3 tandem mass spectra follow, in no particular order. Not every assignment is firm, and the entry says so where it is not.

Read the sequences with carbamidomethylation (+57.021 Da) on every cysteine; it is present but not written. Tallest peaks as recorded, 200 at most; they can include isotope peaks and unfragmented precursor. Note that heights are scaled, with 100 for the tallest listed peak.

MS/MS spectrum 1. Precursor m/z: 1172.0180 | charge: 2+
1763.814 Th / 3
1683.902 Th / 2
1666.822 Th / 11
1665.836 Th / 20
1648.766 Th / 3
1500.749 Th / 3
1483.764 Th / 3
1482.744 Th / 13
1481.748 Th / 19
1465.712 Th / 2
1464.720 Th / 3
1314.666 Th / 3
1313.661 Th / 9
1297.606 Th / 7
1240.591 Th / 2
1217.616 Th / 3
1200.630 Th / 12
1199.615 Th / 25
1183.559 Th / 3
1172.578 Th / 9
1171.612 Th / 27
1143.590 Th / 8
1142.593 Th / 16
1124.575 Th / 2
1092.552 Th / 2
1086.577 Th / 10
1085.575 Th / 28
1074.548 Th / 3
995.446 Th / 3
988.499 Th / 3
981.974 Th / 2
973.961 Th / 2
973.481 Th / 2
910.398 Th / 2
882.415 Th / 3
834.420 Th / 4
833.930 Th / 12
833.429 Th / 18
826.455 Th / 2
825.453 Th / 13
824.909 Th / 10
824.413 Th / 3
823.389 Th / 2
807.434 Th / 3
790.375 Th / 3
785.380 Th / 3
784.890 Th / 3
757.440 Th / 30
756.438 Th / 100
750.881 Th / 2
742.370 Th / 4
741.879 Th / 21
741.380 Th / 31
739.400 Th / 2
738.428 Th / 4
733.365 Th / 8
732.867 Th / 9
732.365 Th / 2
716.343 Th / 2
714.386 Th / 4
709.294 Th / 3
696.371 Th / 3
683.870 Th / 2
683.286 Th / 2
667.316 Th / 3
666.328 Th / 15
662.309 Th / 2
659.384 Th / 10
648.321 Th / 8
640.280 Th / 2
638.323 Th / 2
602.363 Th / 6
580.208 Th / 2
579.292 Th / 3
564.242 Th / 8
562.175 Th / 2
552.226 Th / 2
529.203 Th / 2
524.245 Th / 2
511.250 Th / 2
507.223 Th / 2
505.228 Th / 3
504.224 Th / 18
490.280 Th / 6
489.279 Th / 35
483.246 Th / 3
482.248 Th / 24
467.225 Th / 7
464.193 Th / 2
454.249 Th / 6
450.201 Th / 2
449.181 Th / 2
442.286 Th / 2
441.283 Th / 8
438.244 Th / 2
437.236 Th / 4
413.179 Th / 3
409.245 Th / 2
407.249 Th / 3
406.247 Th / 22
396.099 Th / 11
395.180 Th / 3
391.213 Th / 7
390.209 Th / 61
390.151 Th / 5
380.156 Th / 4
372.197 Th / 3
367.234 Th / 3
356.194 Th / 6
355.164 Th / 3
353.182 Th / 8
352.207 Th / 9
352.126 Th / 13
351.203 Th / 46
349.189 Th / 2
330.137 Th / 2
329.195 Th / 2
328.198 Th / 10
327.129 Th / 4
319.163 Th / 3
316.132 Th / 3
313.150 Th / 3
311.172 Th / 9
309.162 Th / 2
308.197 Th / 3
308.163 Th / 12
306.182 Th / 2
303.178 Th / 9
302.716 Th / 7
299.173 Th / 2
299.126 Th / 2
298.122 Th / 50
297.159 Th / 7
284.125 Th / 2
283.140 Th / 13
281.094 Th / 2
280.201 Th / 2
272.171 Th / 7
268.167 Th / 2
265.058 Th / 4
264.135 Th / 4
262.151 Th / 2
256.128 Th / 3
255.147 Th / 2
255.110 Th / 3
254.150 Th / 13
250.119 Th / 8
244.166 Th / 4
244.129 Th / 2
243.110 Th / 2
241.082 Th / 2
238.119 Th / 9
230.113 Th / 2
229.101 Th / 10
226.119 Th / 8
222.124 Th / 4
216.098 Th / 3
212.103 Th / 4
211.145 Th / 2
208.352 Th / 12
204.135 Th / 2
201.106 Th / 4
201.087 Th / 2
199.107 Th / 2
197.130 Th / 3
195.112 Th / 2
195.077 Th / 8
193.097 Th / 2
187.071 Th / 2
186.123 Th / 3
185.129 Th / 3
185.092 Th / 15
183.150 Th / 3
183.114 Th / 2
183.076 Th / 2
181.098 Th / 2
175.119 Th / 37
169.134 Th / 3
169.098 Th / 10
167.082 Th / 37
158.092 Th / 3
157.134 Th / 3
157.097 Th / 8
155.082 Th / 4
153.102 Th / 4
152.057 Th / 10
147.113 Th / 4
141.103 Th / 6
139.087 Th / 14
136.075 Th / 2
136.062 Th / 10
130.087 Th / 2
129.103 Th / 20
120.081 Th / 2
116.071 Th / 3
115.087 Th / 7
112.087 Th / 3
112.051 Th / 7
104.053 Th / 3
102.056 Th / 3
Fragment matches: 104.053 = immonium M | 112.087 = immonium R-NH3 | 136.075 = immonium Y | 141.103 = internal PA-CO | 155.082 = internal GP | 157.097 = internal PS-CO | 157.134 = a2 | 158.092 = y1-NH3 | 167.082 = internal PS-H2O | 169.098 = internal PA | 175.119 = y1 | 185.092 = internal PS | 185.129 = b2 | 201.106 = internal PM-CO | 212.103 = internal GGP | 216.098 = internal SQ | 229.101 = internal PM | 238.119 = internal SPA-H2O | 243.110 = internal ANG | 254.150 = b3-H3PO4 | 256.128 = internal SPA | 265.058 = internal S(+79.97)P | 268.167 = internal PGL | 283.140 = internal PAN | 298.122 = internal MPS-H2O | 299.126 = internal MPS-H2O isotope | 303.178 = y2 | 316.132 = internal MPS | 351.203 = b4-H3PO4 | 352.126 = b3 | 352.207 = b4-H3PO4 isotope | 353.182 = internal PSPA | 367.234 = internal PGLV | 372.197 = y3-H2O | 390.209 = y3 | 391.213 = y3 isotope | 396.099 = internal S(+79.97)PM | 449.181 = b4 | 467.225 = internal PSPAN | 482.248 = b5-H3PO4 | 489.279 = y4 | 490.280 = y4 isotope | 524.245 = internal PSPANG | 579.292 = b6-H3PO4 | 602.363 = y5 | 659.384 = y6 | 666.328 = b7-H3PO4 | 738.428 = y7-H2O | 741.380 = y15-H3PO4 2+ | 741.879 = y15-H3PO4 2+ isotope | 756.438 = y7 | 757.440 = y7 isotope | 784.890 = y16-H3PO4 2+ | 790.375 = y15 2+ | 825.453 = y8-H3PO4 | 826.455 = y8-H3PO4 isotope | 833.429 = y17-H3PO4 2+ | 833.930 = y17-H3PO4 2+ isotope | 834.420 = b9-H3PO4 | 882.415 = y17 2+ | 1085.575 = y10-H3PO4 | 1086.577 = y10-H3PO4 isotope | 1142.593 = y11-H3PO4 | 1143.590 = y11-H3PO4 isotope | 1183.559 = y10 | 1199.615 = y12-H3PO4 | 1297.606 = y12 | 1313.661 = y13-H3PO4 | 1314.666 = y13-H3PO4 isotope | 1481.748 = y15-H3PO4 | 1482.744 = y15-H3PO4 isotope | 1665.836 = y17-H3PO4 | 1763.814 = y17
First choice: AIS(+79.97)PMPSPANGGPYS(+79.97)PGLVSQR
Conf.: near certain
Mass error: +2.0 ppm

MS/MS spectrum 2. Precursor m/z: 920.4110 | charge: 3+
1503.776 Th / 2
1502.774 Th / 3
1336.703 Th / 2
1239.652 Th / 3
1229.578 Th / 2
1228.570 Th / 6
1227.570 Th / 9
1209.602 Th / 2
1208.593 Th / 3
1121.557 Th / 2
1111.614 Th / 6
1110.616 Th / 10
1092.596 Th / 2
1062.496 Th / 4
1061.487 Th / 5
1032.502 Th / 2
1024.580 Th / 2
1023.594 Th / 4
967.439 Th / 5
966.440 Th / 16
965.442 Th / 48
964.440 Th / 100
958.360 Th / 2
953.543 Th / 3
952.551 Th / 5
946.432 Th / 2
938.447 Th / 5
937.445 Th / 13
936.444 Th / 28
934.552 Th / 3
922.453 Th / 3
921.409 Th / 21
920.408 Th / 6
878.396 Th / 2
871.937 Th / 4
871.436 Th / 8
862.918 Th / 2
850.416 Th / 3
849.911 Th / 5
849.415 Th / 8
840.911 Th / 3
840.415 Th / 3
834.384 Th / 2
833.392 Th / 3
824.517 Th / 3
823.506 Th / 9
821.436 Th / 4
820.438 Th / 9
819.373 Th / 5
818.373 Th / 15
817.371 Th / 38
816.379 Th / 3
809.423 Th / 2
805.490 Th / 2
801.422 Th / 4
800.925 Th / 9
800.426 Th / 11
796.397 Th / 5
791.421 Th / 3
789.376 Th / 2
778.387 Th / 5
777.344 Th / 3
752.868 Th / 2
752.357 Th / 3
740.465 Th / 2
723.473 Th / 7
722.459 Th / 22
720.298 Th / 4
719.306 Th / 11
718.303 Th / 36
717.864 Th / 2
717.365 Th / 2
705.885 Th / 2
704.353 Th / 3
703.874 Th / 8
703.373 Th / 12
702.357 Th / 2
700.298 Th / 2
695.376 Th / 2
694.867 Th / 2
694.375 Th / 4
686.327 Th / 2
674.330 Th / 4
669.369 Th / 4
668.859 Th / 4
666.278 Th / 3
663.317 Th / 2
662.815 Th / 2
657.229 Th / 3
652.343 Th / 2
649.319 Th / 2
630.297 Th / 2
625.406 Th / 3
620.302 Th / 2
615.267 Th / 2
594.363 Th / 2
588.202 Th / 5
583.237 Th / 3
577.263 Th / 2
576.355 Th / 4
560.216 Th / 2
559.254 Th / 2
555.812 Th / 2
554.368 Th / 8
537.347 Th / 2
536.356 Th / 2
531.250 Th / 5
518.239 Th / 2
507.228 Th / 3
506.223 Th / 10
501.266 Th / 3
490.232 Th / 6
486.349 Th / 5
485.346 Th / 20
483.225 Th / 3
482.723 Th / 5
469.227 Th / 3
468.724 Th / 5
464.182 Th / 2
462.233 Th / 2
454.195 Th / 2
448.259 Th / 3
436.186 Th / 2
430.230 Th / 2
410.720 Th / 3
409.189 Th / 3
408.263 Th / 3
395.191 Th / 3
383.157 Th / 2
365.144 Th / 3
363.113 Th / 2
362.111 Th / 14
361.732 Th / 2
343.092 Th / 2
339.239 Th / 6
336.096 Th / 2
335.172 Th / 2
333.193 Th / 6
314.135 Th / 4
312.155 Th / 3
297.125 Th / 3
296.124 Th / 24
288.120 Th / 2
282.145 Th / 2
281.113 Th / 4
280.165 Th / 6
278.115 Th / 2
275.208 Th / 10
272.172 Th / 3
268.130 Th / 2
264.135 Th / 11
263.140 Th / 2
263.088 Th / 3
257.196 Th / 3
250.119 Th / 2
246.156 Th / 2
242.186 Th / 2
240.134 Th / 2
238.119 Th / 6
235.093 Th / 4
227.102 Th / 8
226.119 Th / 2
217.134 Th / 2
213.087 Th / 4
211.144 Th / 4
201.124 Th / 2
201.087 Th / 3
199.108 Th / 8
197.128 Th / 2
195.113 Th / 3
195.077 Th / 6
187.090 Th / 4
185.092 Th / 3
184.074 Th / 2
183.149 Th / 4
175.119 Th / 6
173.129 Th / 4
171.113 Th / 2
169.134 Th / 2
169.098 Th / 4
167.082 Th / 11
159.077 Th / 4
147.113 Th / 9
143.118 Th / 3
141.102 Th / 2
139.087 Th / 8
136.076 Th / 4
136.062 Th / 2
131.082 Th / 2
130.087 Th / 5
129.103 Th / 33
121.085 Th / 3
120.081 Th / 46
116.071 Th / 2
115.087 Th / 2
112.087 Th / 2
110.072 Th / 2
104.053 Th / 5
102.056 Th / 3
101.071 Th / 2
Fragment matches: 102.056 = immonium E | 104.053 = immonium M | 112.087 = immonium R-NH3 | 120.081 = immonium F | 121.085 = immonium F isotope | 129.103 = y1-H2O | 130.087 = y1-NH3 | 131.082 = internal SA-CO | 141.102 = internal PA-CO | 147.113 = y1 | 159.077 = internal SA | 169.098 = internal PA | 171.113 = internal TP-CO | 183.149 = internal PL-CO | 185.092 = internal PD-CO | 195.113 = internal PP | 199.108 = internal TP | 201.087 = internal AE | 211.144 = internal PL | 213.087 = internal PD | 227.102 = internal PE | 235.093 = a2 | 242.186 = internal LK | 257.196 = y2-H2O | 263.088 = b2 | 275.208 = y2 | 288.120 = internal ESA | 296.124 = internal PES-H2O | 297.125 = internal PES-H2O isotope | 312.155 = internal PDV | 314.135 = internal PES | 336.096 = internal PAS(+79.97) | 339.239 = internal PLK | 361.732 = y7-H3PO4 2+ | 362.111 = internal PPS(+79.97) | 363.113 = internal PPS(+79.97) isotope | 409.189 = b7 2+ | 410.720 = y7 2+ | 482.723 = b8 2+ | 483.225 = b8 2+ isotope | 485.346 = y4 | 486.349 = y4 isotope | 506.223 = b4 | 507.228 = b4 isotope | 531.250 = b9 2+ | 554.368 = y5-H3PO4 | 555.812 = y11-H3PO4 2+ | 615.267 = internal PESAET | 625.406 = y6-H3PO4 | 652.343 = y5 | 662.815 = b12-H3PO4 2+ | 663.317 = b12-H3PO4 2+ isotope | 668.859 = y13-H3PO4 2+ | 674.330 = internal PAS(+79.97)PLK | 700.298 = b6-H2O | 718.303 = b6 | 719.306 = b6 isotope | 722.459 = y7-H3PO4 | 752.357 = y14-H3PO4 2+ | 789.376 = a7 | 817.371 = b7 | 818.373 = b7 isotope | 819.373 = b7 2nd isotope | 820.438 = y7 | 821.436 = y7 isotope | 823.506 = y8-H3PO4 | 849.415 = y16-H3PO4 2+ | 849.911 = y16-H3PO4 2+ isotope | 850.416 = y16-H3PO4 2+ 2nd isotope | 920.408 = prec 3+ | 936.444 = a8 | 937.445 = a8 isotope | 938.447 = a8 2nd isotope | 946.432 = b8-H2O | 952.551 = y9-H3PO4 | 964.440 = b8 | 965.442 = b8 isotope | 966.440 = b8 2nd isotope | 967.439 = b8 3rd isotope | 1023.594 = y10-H3PO4 | 1061.487 = b9 | 1062.496 = b9 isotope | 1110.616 = y11-H3PO4 | 1111.614 = y11-H3PO4 isotope | 1121.557 = y10 | 1208.593 = y11 | 1209.602 = y11 isotope | 1227.570 = b11-H3PO4 | 1228.570 = b11-H3PO4 isotope | 1229.578 = b11-H3PO4 2nd isotope | 1239.652 = y12-H3PO4 | 1336.703 = y13-H3PO4
First choice: MMSRPDVFPPS(+79.97)PESAETPAS(+79.97)PLKK
Conf.: near certain
Mass error: -1.3 ppm; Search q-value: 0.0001

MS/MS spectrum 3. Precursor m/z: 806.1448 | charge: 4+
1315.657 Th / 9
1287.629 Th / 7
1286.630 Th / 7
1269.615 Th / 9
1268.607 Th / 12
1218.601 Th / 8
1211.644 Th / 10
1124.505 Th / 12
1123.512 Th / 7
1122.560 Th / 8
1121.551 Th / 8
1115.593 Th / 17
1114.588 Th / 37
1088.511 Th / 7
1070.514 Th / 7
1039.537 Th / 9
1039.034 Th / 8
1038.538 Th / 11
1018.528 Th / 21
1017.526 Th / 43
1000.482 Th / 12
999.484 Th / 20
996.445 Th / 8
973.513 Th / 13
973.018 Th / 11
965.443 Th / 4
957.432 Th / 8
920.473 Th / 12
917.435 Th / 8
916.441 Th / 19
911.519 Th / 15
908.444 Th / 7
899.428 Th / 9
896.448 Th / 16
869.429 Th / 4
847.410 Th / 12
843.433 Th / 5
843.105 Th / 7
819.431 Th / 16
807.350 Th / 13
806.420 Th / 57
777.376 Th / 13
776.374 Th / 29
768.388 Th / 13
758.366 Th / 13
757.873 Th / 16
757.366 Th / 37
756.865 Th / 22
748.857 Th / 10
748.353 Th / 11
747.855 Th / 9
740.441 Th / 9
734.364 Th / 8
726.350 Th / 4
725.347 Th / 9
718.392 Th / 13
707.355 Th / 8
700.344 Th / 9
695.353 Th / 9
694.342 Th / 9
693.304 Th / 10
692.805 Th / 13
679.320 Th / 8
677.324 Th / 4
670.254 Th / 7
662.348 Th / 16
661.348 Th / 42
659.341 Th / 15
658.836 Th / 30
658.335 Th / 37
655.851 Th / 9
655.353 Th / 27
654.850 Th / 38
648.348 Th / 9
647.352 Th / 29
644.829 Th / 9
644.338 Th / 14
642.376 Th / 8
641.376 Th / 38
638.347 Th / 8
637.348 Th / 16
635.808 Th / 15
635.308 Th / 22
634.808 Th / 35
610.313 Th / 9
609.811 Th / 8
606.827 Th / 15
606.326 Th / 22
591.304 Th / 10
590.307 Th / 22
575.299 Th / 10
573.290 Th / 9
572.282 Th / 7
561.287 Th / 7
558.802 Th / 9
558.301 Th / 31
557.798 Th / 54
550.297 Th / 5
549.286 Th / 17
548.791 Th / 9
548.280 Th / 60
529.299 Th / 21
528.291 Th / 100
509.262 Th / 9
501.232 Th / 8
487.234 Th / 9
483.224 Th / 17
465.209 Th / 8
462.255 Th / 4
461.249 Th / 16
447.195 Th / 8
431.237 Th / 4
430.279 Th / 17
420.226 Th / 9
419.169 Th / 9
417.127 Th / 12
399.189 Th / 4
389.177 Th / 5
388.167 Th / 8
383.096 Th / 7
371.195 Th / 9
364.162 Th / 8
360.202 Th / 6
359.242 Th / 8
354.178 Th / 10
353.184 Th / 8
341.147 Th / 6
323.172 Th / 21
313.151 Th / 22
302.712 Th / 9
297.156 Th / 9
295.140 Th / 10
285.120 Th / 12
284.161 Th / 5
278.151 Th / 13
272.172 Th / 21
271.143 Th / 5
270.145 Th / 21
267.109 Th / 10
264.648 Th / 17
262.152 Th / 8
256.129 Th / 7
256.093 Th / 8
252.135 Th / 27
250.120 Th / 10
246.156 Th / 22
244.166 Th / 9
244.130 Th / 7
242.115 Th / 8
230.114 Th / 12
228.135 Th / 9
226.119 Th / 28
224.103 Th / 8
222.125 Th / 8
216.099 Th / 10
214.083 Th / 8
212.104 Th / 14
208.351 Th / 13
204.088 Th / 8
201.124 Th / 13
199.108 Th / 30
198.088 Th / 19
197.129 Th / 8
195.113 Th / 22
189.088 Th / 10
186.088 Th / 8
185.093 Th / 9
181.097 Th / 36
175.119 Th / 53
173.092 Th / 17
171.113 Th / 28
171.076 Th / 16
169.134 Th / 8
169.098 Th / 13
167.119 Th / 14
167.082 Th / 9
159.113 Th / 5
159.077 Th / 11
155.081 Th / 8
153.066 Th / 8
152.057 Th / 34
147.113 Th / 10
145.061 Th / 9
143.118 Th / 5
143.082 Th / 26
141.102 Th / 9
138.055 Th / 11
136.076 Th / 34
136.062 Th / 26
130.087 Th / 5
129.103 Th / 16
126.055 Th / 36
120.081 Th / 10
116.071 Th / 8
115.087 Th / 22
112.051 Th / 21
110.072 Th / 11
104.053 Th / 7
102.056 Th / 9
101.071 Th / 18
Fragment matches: 101.071 = immonium Q | 104.053 = immonium M | 115.087 = a2 | 143.082 = b2 | 175.119 = y1 | 212.104 = b3-H2O | 222.125 = y4-H2O 2+ | 230.114 = b3 | 313.151 = b4-H2O | 323.172 = internal PPQ | 354.178 = internal PQQ | 371.195 = internal PTTA | 388.167 = internal QQM | 420.226 = internal PPPQ | 461.249 = y4 | 462.255 = y4 isotope | 501.232 = b6-H3PO4 | 548.280 = y5 | 548.791 = y11-H2O 2+ | 549.286 = y5 isotope | 557.798 = y11 2+ | 558.301 = y11 2+ isotope | 558.802 = y11 2+ 2nd isotope | 606.326 = y12 2+ | 606.827 = y12 2+ isotope | 647.352 = y6 | 654.850 = y13 2+ | 655.353 = y13 2+ isotope | 655.851 = y13 2+ 2nd isotope | 679.320 = internal PPPQQM | 718.392 = y7 | 819.431 = y8 | 908.444 = b18-H3PO4 2+ | 920.473 = y9 | 957.432 = b18 2+ | 973.018 = y19 2+ | 973.513 = y19 2+ isotope | 1017.526 = y10 | 1018.528 = y10 isotope | 1038.538 = y20 2+ | 1039.034 = y20 2+ isotope | 1039.537 = y20 2+ 2nd isotope | 1114.588 = y11 | 1115.593 = y11 isotope | 1211.644 = y12
First choice: AASTST(+79.97)PPPQQMSARPPQPPPPTTAVSASQR
Conf.: likely
Alternative assignments: AASTS(+79.97)TPPPQQMSARPPQPPPPTTAVSASQR, long shot; AAST(+79.97)STPPPQQMSARPPQPPPPTTAVSASQR, long shot
The peaks do not settle the modification site.

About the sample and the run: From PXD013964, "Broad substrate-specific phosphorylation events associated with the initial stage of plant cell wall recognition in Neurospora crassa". Derived from Neurospora crassa. Enzyme used for proteolysis: trypsin. For these measurements the instrument was Q Exactive.